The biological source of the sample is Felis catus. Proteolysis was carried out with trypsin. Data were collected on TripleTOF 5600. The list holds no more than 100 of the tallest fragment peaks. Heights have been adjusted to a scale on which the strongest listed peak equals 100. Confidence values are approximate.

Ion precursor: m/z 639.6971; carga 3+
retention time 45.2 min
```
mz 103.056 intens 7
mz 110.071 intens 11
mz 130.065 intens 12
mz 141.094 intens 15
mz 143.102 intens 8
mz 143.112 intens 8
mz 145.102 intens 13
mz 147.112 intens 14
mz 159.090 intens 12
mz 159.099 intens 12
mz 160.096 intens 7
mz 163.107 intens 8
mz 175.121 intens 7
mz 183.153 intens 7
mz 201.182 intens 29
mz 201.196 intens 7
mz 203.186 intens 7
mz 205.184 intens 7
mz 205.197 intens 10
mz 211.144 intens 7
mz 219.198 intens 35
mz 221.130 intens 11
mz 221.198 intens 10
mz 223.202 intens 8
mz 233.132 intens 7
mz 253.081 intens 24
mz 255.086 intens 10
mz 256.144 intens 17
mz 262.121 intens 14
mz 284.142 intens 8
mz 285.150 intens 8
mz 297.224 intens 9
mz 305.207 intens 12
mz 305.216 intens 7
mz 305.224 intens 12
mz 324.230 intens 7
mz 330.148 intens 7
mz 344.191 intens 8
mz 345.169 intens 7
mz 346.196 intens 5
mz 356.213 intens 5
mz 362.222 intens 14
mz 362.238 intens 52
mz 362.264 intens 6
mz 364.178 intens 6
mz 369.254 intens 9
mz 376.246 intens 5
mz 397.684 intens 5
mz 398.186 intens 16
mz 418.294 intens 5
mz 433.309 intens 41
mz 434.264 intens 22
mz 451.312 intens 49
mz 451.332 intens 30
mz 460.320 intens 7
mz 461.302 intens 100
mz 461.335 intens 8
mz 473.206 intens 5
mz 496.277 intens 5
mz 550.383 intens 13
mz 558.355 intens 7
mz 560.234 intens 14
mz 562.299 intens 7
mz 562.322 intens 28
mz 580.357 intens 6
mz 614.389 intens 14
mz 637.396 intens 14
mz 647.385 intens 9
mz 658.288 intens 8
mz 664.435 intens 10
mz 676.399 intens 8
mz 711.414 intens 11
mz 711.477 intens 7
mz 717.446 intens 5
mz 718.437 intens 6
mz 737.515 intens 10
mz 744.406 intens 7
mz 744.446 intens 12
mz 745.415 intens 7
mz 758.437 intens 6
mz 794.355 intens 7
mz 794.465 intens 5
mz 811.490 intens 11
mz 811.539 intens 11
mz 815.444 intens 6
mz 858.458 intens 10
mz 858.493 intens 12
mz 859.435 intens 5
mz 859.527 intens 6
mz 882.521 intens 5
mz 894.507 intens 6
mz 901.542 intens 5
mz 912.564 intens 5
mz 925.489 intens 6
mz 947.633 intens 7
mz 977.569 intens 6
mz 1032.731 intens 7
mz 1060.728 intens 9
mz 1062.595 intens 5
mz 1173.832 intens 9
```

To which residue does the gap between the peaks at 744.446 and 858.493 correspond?
For a gap of 114.047, the match is asparagine (N), with residue mass 114.043.

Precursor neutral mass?
1916.069 Da. Working: subtract the proton mass 1.00728 from the m/z, then multiply by 3.

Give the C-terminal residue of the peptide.
Lysine (K)

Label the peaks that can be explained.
{"451.312": "y1", "550.383": "y2", "664.435": "y3", "811.490": "y4", "362.238": "b1", "461.302": "b2", "558.355": "b3", "744.446": "b4", "858.493": "b5", "794.465": "y4-NH3", "433.309": "a2", "159.090": "imm(W)"}

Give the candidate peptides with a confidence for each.
[+304.2054]-GVPWNFTFNVK[+304.2054]
Confidence: 99%
Also possible: none in contention

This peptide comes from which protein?
Protein 4.1 (EPB41, A0ABI7ZZS3), residues 278 to 288.

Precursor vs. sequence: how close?
The m/z should be 639.6996 in theory, so the error is -3.9 ppm.